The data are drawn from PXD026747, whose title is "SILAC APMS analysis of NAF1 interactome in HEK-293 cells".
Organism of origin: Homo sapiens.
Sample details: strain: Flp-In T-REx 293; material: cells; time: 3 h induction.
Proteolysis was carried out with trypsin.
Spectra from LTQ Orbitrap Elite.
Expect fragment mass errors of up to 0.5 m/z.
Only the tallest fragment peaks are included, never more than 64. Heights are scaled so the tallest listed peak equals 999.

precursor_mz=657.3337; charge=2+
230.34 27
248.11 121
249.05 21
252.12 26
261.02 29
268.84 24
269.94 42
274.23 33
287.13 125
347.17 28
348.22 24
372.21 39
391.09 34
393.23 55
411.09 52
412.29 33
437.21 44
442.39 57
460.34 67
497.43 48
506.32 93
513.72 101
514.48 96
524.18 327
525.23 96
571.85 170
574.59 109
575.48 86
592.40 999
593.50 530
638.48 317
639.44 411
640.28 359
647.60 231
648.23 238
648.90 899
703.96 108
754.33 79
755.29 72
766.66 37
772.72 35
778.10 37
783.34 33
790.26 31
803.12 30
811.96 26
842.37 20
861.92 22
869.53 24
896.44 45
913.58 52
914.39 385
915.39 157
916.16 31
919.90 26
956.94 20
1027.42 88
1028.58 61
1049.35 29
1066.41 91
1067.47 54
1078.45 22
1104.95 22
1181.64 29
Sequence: NGDIC(+57.02)ETSGK(+4.03)PK(+4.03) (confidence 99%)
Elemental formula: C52H80[2H]8N16O21S | Theoretical neutral mass: 1312.6533 Da | Error: -0.3 ppm | Cleavages seen: 7 of 11 | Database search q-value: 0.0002 | Source protein: Survival motor neuron protein (SMN1, Q16637) | Residues: 56-67 | Protein's organism: Homo sapiens | Observed mass: 1312.653 Da | Stretches of unproven order: N1-G2, E6-T7, G9-K10, P11-K12
Fragment ions: 914.39 y_8 | 524.18 y_5 | 648.23 precursor-H2O++ | 571.85 y_10++ | 915.39 y_8 isotope | 287.13 b_3 | 248.11 y_2 | 525.23 y_5 isotope | 506.32 y_5-H2O | 1066.41 b_10 | 1027.42 y_9 | 754.33 y_7 | 1028.58 y_9 isotope | 1067.47 b_10 isotope | 896.44 y_8-H2O | 437.21 y_4 | 269.94 b_3-NH3 | 372.21 a_4 | 790.26 b_7 | 1049.35 b_10-NH3